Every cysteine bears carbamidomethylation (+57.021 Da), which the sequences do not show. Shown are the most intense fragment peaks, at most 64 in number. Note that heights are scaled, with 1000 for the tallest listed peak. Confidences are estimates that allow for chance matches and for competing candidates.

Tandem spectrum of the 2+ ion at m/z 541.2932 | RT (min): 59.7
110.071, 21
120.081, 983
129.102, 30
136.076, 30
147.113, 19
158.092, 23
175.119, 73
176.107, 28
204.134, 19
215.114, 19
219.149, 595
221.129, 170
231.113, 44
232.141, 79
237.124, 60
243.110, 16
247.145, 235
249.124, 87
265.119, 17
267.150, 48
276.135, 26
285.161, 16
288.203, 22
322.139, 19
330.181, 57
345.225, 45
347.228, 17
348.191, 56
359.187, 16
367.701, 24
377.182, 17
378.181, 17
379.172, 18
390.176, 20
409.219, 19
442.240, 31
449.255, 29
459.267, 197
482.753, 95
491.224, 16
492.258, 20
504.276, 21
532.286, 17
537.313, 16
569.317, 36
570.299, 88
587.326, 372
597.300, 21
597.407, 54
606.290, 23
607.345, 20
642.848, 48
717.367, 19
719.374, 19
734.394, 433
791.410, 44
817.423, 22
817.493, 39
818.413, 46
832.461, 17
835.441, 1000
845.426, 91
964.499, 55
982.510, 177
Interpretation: VFTFQNLGR (confidence 0.99)
Theoretical neutral mass: 1080.5716 Da | Precursor mass error: +0.2 ppm | Share of listed intensity explained: 85% | Cleavages seen: 8 of 8 | Protein: Large ribosomal subunit assembly factor BipA (typA, A0A857DKS0) | Residues whose order the peaks leave open: none
Assignments: y1 (175.12) | y2 (232.14) | y3 (345.23) | y4 (459.27) | y5 (587.33) | y6 (734.39) | y6++ (367.70) | y7 (835.44) | y8 (982.51) | b2 (247.15) | b3 (348.19) | y1-NH3 (158.09) | y2-NH3 (215.11) | y4-NH3 (442.24) | y5-NH3 (570.30) | y6-NH3 (717.37) | y6-NH3++ (359.19) | y7-NH3 (818.41) | y7-H2O++ (409.22) | y8-H2O (964.50) | y8-H2O++ (482.75) | b3-H2O (330.18) | b5-NH3 (606.29) | a2 (219.15) | precursor-H2O++ (532.29) | int. FT-CO (221.13) | int. FT-H2O (231.11) | int. QN (243.11) | int. FT (249.12) | int. FQ (276.14) | int. TFQ (377.18) | int. FQN (390.18) | int. TFQN (491.22) | imm F (120.08)

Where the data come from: The sample is from Dehalobacter restrictus. Digestion enzyme: trypsin. Acquisition details: instrument Orbitrap Exploris 480, fragmentation HCD.